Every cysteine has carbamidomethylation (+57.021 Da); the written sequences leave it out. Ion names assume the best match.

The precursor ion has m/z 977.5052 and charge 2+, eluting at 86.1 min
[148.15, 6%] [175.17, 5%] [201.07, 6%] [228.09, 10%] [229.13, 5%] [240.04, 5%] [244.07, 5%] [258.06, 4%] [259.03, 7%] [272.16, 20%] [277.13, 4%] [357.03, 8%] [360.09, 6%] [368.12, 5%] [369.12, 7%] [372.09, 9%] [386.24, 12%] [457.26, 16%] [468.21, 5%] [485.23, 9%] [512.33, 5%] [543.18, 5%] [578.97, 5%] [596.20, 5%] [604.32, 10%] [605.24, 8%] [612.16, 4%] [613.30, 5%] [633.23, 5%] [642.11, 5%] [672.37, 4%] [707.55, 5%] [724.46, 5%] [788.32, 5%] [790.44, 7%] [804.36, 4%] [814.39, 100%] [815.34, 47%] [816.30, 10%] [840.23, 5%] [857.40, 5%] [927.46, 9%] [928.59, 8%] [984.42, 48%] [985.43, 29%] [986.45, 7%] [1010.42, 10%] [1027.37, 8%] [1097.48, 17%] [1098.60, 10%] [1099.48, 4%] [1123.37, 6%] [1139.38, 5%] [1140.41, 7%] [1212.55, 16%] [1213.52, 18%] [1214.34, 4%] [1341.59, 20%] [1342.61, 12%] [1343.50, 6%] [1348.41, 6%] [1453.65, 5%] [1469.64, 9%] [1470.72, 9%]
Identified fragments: 175.17 (y1) | 228.09 (b2) | 272.16 (y2) | 357.03 (b3) | 368.12 (y3-H2O) | 369.12 (y3-NH3) | 386.24 (y3) | 457.26 (y4) | 468.21 (b4-NH3) | 485.23 (b4) | 596.20 (b5-NH3) | 604.32 (y5) | 613.30 (b5) | 814.39 (y7) | 815.34 (y7 isotope) | 840.23 (b7-NH3) | 857.40 (b7) | 927.46 (y8) | 984.42 (y9) | 985.43 (y9 isotope) | 1010.42 (b9-NH3) | 1027.37 (b9) | 1097.48 (y10) | 1098.60 (y10 isotope) | 1123.37 (b10-NH3) | 1140.41 (b10) | 1212.55 (y11) | 1341.59 (y12) | 1342.61 (y12 isotope) | 1469.64 (y13) | 1470.72 (y13 isotope)
Ranking:
1) LNEQQEDLGLPLFANPR (0.99)
Formula: C86H136N24O28; Theoretical neutral mass: 1952.9956 Da; Error: +0.1 ppm; Matched intensity: 71%; Backbone bonds with an ion: 14 of 16; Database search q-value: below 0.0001; Precursor neutral mass: 1952.996 Da; Stretches of unproven order: L1-N2, P11-L12

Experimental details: The sample was obtained from Filifactor alocis. Recorded for this sample: material: cells; medium: fastidious anaerobe agar; time: 3 days; extract: tryptic digest (PreOmics iST). Protease used: trypsin. Peptides were fragmented with HCD and the spectra were recorded on Orbitrap Fusion. Expect fragment mass errors of up to 0.5 m/z.